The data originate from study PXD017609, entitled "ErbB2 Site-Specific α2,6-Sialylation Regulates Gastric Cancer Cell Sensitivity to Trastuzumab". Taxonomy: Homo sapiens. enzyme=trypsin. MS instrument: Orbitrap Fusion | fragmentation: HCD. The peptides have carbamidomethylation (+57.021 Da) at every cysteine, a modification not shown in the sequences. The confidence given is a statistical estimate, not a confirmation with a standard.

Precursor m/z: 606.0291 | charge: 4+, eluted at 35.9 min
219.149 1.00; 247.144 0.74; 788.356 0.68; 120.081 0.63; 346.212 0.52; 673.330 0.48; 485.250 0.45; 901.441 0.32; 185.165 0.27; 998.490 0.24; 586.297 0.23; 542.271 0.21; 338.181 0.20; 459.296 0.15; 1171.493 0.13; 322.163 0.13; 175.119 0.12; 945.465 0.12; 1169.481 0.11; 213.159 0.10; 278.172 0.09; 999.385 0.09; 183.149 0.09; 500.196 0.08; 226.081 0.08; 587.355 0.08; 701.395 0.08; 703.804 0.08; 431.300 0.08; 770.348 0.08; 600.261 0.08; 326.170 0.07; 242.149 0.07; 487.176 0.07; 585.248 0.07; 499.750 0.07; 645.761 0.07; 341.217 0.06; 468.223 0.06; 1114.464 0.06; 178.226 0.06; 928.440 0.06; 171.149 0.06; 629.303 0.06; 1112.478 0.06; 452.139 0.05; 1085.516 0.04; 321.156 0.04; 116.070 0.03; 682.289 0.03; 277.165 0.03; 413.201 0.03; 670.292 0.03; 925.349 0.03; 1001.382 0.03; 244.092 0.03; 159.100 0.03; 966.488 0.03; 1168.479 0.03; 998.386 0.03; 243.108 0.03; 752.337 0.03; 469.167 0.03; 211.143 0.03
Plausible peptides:
1. FVVIQNEDLGPASPLDSTFYR + an iron(III) ion in place of three protons (+52.911 Da) (site open), probability 90%
Protein: Receptor tyrosine-protein kinase erbB-2 (ERBB2, P04626); Protein's organism: Homo sapiens
Fragment annotation: 175.119 y_1, 338.181 y_2, 485.250 y_3, 586.297 y_4, 673.330 y_5, 788.356 y_6, 901.441 y_7, 998.490 y_8, 499.750 y_8²⁺, 1085.516 y_9, 247.144 b_2, 346.212 b_3, 459.296 b_4, 587.355 b_5, 701.395 b_6, 998.386 b_8, 1168.479 b_10, 321.156 y_2-NH3, 468.223 y_3-NH3, 770.348 y_6-H2O, 219.149 a_2, 431.300 a_4, 183.149 int(PL-CO), 185.165 int(VI-CO), 211.143 int(PL), 213.159 int(VI), 226.081 int(NE-H2O), 242.149 int(IQ), 243.108 int(QN), 244.092 int(NE), 326.170 int(PLD), 341.217 int(VIQ), 413.201 int(SPLD), 120.081 F immonium